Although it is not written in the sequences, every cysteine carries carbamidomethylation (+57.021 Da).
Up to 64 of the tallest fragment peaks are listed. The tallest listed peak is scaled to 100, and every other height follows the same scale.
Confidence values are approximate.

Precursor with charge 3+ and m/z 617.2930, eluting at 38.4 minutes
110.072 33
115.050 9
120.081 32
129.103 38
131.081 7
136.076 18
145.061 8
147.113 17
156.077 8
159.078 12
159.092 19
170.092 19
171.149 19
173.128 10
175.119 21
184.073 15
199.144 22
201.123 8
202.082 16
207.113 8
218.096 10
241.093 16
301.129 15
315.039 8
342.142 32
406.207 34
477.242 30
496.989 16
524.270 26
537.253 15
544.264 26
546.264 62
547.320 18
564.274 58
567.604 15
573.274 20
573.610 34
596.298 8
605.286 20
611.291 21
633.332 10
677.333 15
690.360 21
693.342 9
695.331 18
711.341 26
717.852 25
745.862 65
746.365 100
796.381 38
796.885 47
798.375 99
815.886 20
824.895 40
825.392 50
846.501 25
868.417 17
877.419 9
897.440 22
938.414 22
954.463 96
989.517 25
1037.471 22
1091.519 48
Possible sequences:
* GGSGTGGWVHGVSFSASGSR, high
Modifications: none | Monoisotopic mass: 1848.8503 Da | Intensity explained: 66% | Source protein: Actin-related protein 2/3 complex subunit 1A (ARPC1A, Q92747) | Residues: 199-218 | Taxon: Homo sapiens | Precursor neutral mass: 1848.857 Da | Residues the ladder does not order: G6-V9, S17-S19
Peak identities:
175.119: y1
406.207: y4
477.242: y5
564.274: y6
711.341: y7
798.375: y8
897.440: y9
954.463: y10
1091.519: y11
546.264: y11^2
745.862: y15^2
796.381: y16^2
824.895: y17^2
868.417: y18^2
115.050: b2
202.082: b3
537.253: y11-18^2
815.886: y17-18^2
184.073: b3-18
241.093: b4-18
342.142: b5-18
611.291: precursor-18^3
131.081: internal-GT-28
145.061: internal-GS
159.078: internal-GT
301.129: internal-GGW
110.072: imm. H
120.081: imm. F
159.092: imm. W
746.365: y15^2 iso1
796.885: y16^2 iso1
825.392: y17^2 iso1

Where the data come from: Organism of origin: Homo sapiens. Fragmentation type: HCD.